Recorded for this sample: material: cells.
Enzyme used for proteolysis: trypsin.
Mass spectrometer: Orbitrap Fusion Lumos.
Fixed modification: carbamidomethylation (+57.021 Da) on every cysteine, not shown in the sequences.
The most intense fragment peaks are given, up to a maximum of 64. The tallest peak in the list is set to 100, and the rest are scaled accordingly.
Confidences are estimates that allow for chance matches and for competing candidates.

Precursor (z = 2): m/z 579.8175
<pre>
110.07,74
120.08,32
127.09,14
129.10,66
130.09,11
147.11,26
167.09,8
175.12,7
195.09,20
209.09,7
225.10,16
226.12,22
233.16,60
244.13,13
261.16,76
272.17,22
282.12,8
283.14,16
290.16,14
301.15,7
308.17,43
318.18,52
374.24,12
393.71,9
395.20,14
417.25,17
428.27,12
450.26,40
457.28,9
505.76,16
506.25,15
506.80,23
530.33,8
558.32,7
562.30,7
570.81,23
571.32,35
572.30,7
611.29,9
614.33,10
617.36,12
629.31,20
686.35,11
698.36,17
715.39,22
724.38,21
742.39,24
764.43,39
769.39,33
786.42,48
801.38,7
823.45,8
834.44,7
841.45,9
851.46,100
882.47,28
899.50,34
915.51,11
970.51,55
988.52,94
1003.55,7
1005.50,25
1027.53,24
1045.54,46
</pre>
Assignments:
m/z 147.11: y1 +K
m/z 261.16: y2 +N
m/z 318.18: y3 +G
m/z 417.25: y4 +V
m/z 530.33: y5 +L
m/z 617.36: y6 +S
m/z 764.43: y7 +F
m/z 851.46: y8 +S
m/z 988.52: y9 +H
m/z 1045.54: y10 +G
m/z 308.17: b3 +LGH
m/z 395.20: b4 +S
m/z 629.31: b6 +FS
m/z 742.39: b7 +L
m/z 841.45: b8 +V
m/z 129.10: y1-H2O
m/z 130.09: y1-NH3
m/z 244.13: y2-NH3
m/z 301.15: y3-NH3
m/z 834.44: y8-NH3
m/z 970.51: y9-H2O
m/z 1027.53: y10-H2O
m/z 290.16: b3-H2O
m/z 611.29: b6-H2O
m/z 724.38: b7-H2O
m/z 823.45: b8-H2O
m/z 570.81: precursor-H2O^2
m/z 167.09: internal GH-CO
m/z 195.09: internal GH
m/z 225.10: internal HS
m/z 282.12: internal GHS
m/z 110.07: imm(H)
m/z 120.08: imm(F)
Hits:
- LGHSFSLVGNK, probability 99%
Modified residues: none
Chemical formula: C52H83N15O15
Theoretical neutral mass: 1157.6193 Da
Cleavages seen: 10 of 10
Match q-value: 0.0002
Neutral mass: 1157.620 Da